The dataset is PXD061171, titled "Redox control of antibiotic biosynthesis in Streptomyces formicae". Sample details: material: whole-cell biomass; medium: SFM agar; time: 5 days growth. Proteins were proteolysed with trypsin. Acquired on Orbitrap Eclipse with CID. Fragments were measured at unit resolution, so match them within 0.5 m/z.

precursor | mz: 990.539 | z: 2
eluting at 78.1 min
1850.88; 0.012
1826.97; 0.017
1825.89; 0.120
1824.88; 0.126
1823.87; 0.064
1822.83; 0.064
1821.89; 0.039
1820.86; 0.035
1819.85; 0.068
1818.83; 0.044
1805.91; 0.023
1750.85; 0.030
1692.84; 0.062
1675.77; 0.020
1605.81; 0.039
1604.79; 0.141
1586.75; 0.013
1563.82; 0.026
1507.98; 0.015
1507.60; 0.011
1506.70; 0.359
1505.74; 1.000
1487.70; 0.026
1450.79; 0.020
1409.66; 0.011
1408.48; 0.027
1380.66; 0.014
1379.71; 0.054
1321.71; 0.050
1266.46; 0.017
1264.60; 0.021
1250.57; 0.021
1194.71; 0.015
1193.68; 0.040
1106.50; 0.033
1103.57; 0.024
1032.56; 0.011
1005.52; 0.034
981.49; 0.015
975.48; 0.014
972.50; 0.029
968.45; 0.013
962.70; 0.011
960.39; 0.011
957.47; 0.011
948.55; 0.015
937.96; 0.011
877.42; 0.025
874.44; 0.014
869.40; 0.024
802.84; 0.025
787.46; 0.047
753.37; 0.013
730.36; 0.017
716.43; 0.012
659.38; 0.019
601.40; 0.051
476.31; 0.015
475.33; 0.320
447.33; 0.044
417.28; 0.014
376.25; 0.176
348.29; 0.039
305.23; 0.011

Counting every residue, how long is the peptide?
The peptide is 17 residues long.

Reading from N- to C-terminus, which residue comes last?
Arginine, symbol R.

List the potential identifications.
[TMTpro]-AVPSGASTGAFEAIELR (prob. 99%)

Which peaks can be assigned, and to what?
1505.74 y15; 1506.70 y15+i; 475.33 b2; 376.25 b1; 1604.79 y16; 1692.84 b15; 1379.71 b12; 601.40 y5; 1321.71 y13; 787.46 b6; 447.33 a2; 1193.68 y11; 348.29 a1; 1605.81 y16+i; 1005.52 y9; 1106.50 y10; 1563.82 b14; 1487.70 y15-18; 802.84 y16^2; 877.42 y7; 1103.57 b10; 1805.91 b16; 1250.57 b11; 1264.60 y12; 1450.79 b13; 659.38 b4; 730.36 y6; 1194.71 y11+i; 476.31 b2+i; 417.28 y3; 1380.66 b12+i; 716.43 b5; 1032.56 b9

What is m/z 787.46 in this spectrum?
The peak at m/z 787.46 is b6: the first 6 residues (AVPSGA), charge 1+.